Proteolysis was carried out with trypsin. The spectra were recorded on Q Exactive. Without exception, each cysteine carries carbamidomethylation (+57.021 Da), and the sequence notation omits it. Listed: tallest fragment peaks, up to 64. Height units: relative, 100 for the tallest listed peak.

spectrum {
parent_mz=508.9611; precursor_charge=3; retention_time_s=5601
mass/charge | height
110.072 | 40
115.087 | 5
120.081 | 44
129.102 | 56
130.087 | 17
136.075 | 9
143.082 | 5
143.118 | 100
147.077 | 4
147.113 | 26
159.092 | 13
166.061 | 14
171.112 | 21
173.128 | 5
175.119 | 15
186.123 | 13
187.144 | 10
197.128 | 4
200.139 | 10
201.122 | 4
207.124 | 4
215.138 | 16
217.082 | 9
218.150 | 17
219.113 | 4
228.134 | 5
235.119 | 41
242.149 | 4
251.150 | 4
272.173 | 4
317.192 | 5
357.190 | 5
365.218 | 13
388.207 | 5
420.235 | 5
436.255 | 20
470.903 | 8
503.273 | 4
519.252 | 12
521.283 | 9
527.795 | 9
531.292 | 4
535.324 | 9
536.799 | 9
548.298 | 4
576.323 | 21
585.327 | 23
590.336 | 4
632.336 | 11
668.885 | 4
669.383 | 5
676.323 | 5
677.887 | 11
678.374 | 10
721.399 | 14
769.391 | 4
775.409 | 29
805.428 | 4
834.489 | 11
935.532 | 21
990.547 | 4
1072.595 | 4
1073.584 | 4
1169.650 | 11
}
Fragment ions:
y(1)	147.113
y(2)	218.150
y(3)	365.218
y(4)	436.255
y(5)	535.324
y(6)	721.399
y(7)	834.489
y(8)	935.532
y(9)	1072.595
y(9)++	536.799
y(10)	1169.650
y(10)++	585.327
y(12)++	677.887
b(2)	171.112
b(3)	228.134
b(6)	590.336
b(9)	990.547
y(1)-H2O	129.102
y(1)-NH3	130.087
y(2)-NH3	201.122
y(9)-H2O++	527.795
y(10)-H2O++	576.323
y(12)-H2O++	668.885
a(2)	143.118
a(3)	200.139
internal-GK	186.123
internal-TL-CO	187.144
internal-TL-H2O	197.128
internal-PH-CO	207.124
internal-TL	215.138
internal-AF	219.113
internal-PH	235.119
internal-WVA	357.190
internal-GKPH	420.235
Imm-H	110.072
Imm-F	120.081
Imm-W	159.092
y(12)-H2O++ isotope	669.383
Plausible peptides:
1. AVGKPHTLWVAFAK, very strong, 99%
Modifications: none
Calculated mass: 1523.8613 Da
Precursor mass error: +0.1 ppm
Intensity explained: 77%
Bonds covered: 12 of 13
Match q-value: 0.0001
Measured neutral mass: 1523.861 Da
Order taken from the database: A1-V2